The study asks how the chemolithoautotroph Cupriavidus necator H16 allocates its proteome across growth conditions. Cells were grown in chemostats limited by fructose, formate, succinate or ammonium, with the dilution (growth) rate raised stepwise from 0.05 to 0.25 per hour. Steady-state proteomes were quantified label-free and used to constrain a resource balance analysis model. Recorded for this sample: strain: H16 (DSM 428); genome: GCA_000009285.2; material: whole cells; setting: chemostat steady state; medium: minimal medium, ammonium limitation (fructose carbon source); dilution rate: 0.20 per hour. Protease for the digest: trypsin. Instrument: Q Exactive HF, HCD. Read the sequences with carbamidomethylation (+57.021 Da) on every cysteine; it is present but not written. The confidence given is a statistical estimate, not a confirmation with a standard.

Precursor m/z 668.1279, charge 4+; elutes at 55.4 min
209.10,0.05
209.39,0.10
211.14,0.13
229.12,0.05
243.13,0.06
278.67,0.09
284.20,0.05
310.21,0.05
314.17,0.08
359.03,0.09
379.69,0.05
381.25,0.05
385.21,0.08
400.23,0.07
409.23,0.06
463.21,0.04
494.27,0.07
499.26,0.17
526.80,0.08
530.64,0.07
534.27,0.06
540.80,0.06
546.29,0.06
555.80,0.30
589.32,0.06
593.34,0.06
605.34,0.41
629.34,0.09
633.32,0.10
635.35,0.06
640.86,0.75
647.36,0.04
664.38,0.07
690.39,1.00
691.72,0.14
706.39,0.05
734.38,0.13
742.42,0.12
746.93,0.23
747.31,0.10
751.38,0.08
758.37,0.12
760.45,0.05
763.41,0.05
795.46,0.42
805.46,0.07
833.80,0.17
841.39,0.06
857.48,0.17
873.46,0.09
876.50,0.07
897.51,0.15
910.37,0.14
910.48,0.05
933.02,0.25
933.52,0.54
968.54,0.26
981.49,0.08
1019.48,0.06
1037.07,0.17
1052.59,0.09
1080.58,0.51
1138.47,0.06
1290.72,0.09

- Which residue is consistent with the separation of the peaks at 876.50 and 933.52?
  With a residue mass of 57.02, glycine (G) matches the gap of 57.02.

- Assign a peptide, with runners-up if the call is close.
  - VALEAIHAAGFPIVAVLTQPDRPAGR (99%)

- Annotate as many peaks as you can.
  y4	400.23
y5^2	278.67
y9^2	499.26
y10^2	555.80
y11^2	605.34
y12^2	640.86
y13^2	690.39
y14^2	746.93
y15^2	795.46
y15^3	530.64
y17^2	897.51
y18^2	933.02
y19^2	968.54
y20^2	1037.07
y20^3	691.72
y24^3	833.80
y25^3	857.48
b3	284.20
b8	805.46
b9	876.50
b10	933.52
b11	1080.58
b11^2	540.80
b12^2	589.32
b13	1290.72
y7-17	751.38
a11	1052.59
internal HA	209.10
internal PI	211.14
internal LE	243.13
internal PIV	310.21
internal ALE	314.17
internal PIVA	381.25